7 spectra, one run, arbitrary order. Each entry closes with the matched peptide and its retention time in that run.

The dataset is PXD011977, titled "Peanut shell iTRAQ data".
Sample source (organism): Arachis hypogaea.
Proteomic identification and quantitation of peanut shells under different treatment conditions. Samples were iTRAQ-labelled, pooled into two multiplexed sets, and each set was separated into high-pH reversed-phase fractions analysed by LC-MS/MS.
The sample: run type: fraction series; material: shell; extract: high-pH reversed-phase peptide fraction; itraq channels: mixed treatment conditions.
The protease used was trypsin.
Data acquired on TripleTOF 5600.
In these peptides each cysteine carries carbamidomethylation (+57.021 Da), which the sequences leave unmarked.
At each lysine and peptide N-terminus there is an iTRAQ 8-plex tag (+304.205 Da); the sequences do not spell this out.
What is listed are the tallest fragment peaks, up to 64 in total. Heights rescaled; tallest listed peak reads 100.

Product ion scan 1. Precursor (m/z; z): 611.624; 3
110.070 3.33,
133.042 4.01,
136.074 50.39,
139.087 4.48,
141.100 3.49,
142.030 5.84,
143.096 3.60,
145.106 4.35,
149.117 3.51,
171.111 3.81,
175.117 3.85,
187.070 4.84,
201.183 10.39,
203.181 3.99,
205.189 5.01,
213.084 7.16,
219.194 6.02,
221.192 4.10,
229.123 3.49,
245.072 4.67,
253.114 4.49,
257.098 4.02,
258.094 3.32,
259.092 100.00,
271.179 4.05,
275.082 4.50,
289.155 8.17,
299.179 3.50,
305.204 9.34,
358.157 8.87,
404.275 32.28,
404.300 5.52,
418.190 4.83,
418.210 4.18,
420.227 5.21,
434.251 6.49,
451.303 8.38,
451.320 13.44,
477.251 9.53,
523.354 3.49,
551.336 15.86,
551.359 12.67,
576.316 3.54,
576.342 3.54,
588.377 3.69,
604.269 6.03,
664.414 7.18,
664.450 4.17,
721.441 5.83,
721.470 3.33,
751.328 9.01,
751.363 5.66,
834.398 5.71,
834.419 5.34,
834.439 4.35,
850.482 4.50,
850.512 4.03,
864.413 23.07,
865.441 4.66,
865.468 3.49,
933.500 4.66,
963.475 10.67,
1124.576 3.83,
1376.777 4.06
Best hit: VFLGECNVDELYA
Reliability: confident, 99%
Fragment matches: 133.042 (imm. C(cam)); 136.074 (imm. Y); 253.114 (y2+); 358.157 (internal-DEL); 404.275 (b1+); 477.251 (y4-H2O+); 523.354 (a2+); 551.359 (b2+); 664.450 (b3+); 721.441 (b4+); 850.512 (b5+); 1124.576 (b7+)
Retention time: 46.1 min

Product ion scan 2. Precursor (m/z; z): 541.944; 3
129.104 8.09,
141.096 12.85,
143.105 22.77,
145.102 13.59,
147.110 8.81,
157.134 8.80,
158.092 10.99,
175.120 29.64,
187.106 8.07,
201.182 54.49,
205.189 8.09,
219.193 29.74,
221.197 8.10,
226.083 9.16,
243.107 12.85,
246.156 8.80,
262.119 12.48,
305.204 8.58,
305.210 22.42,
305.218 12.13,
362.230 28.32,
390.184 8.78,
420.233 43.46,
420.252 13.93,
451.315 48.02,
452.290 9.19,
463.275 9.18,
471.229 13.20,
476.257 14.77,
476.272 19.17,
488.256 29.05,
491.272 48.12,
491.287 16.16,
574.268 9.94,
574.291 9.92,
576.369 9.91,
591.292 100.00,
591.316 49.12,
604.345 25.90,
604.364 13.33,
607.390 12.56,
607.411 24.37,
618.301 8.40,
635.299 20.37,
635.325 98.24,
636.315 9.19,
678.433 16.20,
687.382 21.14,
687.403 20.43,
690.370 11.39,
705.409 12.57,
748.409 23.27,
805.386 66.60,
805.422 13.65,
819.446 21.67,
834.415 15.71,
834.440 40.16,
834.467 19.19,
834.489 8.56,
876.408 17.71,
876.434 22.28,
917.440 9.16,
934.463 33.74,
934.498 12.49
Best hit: GNDVDAIFNQAR
Reliability: confident, 99%
Fragment matches: 158.092 (y1-NH3+); 175.120 (y1+); 246.156 (y2+); 305.210 (intact tag); 362.230 (b1+); 471.229 (y4-NH3+); 476.272 (b2+); 488.256 (y4+); 574.268 (b3-NH3+); 591.292 (b3+); 618.301 (y5-NH3+); 635.325 (y5+); 690.370 (b4+); 748.409 (y6+); 805.386 (b5+); 819.446 (y7+); 876.434 (b6+); 917.440 (y8-NH3+); 934.463 (y8+)
Looks chimeric with: DALTEIAGVK, 3+, precursor 542.32. Ions: 451.315 (y1+); 491.272 (b2+); 604.364 (b3+); 607.411 (y3+); 678.433 (y4+); 705.409 (b4+); 834.440 (b5+)
Retention time: 24.5 min

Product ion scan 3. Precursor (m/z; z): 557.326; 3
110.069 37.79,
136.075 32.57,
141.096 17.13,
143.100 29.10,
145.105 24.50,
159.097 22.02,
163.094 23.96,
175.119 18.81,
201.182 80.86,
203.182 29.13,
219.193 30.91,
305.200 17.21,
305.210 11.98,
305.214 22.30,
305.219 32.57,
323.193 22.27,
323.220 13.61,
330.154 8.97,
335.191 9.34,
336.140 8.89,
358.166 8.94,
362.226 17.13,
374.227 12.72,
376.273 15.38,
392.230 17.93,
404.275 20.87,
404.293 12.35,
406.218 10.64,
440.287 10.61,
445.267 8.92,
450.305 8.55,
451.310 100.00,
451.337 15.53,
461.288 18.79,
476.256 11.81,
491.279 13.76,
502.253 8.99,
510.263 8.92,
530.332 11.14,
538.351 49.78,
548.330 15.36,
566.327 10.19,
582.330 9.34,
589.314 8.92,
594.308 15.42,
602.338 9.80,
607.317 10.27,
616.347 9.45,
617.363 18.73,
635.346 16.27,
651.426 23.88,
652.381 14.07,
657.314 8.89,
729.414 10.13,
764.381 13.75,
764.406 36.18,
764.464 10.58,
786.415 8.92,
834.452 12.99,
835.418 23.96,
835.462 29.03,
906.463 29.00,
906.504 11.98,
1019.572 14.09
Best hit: VGSSEAALLSK
Reliability: confident, 99%
Fragment matches: 305.210 (intact tag); 376.273 (a1+); 404.275 (b1+); 445.267 (y6-NH3++); 451.310 (y1+); 461.288 (b2+); 530.332 (b3-H2O+); 538.351 (y2+); 548.330 (b3+); 617.363 (b4-H2O+); 635.346 (b4+); 651.426 (y3+); 764.406 (b5+); 835.462 (b6+); 906.463 (b7+); 1019.572 (b8+)
Retention time: 19.6 min

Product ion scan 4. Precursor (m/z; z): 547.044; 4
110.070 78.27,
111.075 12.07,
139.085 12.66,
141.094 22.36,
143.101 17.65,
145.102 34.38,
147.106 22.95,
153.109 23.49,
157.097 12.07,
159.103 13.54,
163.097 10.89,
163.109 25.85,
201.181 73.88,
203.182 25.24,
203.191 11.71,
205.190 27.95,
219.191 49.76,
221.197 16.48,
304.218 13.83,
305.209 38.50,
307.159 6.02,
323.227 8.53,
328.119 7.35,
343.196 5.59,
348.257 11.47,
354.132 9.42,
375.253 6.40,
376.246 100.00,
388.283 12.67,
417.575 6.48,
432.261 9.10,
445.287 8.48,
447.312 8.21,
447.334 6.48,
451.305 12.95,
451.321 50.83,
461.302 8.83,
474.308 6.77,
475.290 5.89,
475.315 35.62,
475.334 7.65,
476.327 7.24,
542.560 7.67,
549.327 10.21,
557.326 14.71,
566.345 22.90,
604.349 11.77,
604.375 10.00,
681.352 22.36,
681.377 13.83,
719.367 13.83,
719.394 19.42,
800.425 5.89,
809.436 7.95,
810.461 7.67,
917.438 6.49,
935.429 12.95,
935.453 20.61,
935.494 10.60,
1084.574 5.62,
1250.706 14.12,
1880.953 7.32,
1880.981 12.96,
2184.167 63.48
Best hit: AVEDTDHKDDK
Reliability: confident, 99%
Fragment matches: 110.070 (imm. H); 111.075 (imm. H isotope); 305.209 (intact tag); 348.257 (a1+); 354.132 (internal-TDH); 376.246 (b1+); 417.575 (y5+++); 447.334 (a2+); 451.321 (y1+); 475.315 (b2+); 476.327 (b2+ isotope); 542.560 (precursor-H2O++++); 549.327 (y2-NH3+); 557.326 (y4++); 566.345 (y2+); 604.349 (b3+); 681.377 (y3+); 719.394 (b4+); 917.438 (b6-H2O+); 935.453 (b6+); 1250.706 (y5+)
Retention time: 4.1 min

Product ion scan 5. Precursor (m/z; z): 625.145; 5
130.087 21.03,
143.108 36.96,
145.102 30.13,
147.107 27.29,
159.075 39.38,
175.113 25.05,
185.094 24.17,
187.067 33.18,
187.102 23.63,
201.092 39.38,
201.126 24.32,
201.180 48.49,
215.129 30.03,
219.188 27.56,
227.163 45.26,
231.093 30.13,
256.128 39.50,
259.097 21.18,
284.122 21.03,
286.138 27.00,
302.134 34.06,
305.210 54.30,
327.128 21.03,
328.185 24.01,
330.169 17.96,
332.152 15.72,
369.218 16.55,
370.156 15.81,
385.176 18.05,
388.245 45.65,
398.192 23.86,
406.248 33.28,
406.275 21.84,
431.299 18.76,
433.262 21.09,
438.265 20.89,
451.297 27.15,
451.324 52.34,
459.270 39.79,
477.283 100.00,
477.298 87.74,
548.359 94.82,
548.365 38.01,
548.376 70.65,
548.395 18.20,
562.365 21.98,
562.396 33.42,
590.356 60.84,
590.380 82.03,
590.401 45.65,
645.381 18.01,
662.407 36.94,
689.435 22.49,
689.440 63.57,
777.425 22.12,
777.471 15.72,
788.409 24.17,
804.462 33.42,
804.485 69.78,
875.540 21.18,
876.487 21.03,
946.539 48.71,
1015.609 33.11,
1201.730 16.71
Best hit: TALVDAASVSLLLTTTEAAIVDNPK
Reliability: confident, 99%
Fragment matches: 284.122 (internal-TEA-H2O); 286.138 (internal-VDA); 302.134 (internal-TEA); 305.210 (intact tag); 327.128 (internal-DNP); 328.185 (internal-LVD); 406.248 (b1+); 451.324 (y1+); 459.270 (b2-H2O+); 477.298 (b2+); 548.376 (y2+); 562.396 (a3+); 590.380 (b3+); 645.381 (y3-NH3+); 662.407 (y3+); 689.440 (b4+); 777.425 (y4+); 804.485 (b5+); 875.540 (b6+); 876.487 (y5+); 946.539 (b7+); 1015.609 (b8-H2O+)
Retention time: 60.5 min

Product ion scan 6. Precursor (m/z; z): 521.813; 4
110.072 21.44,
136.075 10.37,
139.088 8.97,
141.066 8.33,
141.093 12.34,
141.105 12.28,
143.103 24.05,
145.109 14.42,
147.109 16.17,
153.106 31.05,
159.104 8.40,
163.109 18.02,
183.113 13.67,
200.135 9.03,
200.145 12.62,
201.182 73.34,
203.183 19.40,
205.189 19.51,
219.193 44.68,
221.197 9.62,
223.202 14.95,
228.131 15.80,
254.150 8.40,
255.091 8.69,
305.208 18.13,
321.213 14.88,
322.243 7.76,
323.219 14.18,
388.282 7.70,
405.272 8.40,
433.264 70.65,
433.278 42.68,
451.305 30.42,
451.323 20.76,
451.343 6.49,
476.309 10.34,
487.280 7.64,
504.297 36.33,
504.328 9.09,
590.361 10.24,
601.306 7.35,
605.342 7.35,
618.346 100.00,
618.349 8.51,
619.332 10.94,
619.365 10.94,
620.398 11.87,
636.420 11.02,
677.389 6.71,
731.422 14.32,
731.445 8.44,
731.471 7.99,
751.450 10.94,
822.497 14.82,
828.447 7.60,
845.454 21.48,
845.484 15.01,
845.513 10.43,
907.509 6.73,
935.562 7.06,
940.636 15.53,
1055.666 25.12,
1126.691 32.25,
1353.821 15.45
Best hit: QANINIADGKK
Reliability: confident, 99%
Fragment matches: 305.208 (intact tag); 405.272 (a1+); 433.278 (b1+); 451.323 (y1+); 476.309 (a2+); 487.280 (b2-NH3+); 504.297 (b2+); 590.361 (a3+); 601.306 (b3-NH3+); 618.349 (b3+); 620.398 (y6++); 731.445 (b4+); 828.447 (b5-NH3+); 845.484 (b5+); 940.636 (y3+); 1055.666 (y4+); 1126.691 (y5+); 1353.821 (y7+)
Retention time: 8.9 min

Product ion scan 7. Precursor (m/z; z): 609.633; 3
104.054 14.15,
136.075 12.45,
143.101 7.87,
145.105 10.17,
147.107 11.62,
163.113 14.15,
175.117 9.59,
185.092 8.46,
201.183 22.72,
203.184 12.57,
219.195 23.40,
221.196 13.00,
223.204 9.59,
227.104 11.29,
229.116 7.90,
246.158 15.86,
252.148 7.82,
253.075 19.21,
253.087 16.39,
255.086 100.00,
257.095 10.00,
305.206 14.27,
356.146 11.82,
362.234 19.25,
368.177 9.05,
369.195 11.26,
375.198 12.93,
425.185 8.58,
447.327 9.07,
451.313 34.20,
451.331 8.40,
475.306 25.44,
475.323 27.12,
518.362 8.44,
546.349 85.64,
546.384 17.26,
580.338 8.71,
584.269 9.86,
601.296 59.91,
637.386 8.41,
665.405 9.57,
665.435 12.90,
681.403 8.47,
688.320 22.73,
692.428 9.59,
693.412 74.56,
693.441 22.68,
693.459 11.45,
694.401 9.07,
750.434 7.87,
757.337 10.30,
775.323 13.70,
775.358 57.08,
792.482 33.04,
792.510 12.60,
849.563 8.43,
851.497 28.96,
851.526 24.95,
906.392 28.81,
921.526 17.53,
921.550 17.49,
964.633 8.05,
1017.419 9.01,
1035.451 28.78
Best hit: GLAFVEMSSPEEAR
Reliability: confident, 99%
Fragment matches: 104.054 (imm. M); 175.117 (y1+); 185.092 (internal-SP); 227.104 (internal-PE); 229.116 (internal-VE); 246.158 (y2+); 305.206 (intact tag); 356.146 (internal-PEE); 362.234 (b1+); 375.198 (y3+); 447.327 (a2+); 475.323 (b2+); 518.362 (a3+); 546.349 (b3+); 584.269 (y5-NH3+); 601.296 (y5+); 665.435 (a4+); 688.320 (y6+); 693.412 (b4+); 757.337 (y7-H2O+); 775.358 (y7+); 792.482 (b5+); 906.392 (y8+); 921.526 (b6+); 1017.419 (y9-H2O+); 1035.451 (y9+)
Retention time: 30.9 min